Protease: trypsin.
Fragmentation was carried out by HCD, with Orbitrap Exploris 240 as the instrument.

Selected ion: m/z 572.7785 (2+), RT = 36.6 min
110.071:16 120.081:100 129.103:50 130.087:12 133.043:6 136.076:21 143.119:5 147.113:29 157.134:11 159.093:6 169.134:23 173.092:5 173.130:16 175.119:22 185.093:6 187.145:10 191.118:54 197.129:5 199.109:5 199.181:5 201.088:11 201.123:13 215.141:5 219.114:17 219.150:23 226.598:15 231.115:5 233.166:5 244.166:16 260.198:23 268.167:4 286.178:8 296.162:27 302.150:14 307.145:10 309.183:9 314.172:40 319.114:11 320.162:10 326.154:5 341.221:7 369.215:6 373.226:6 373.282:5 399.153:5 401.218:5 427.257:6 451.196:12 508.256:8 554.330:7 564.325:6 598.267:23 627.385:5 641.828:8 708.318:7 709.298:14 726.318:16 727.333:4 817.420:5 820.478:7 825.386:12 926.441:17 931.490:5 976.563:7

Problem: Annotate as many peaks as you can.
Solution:
147.113 y1
307.145 y2
451.196 y4
598.267 y5
726.318 y6
825.386 y7
926.441 y8
219.114 b2
320.162 b3
129.103 y1-18
130.087 y1-17
708.318 y6-18
709.298 y6-17
302.150 b3-18
401.218 b4-18
191.118 a2
120.081 imm(F)
133.043 imm(C(cam))

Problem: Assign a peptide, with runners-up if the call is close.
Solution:
* AFTVQFGSC[Carbamidomethyl]K	almost certain

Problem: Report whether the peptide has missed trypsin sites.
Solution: Count: 0.

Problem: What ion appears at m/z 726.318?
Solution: You are looking at y6 at m/z 726.318, which corresponds to the last 6 residues (QFGSCK), charge 1+.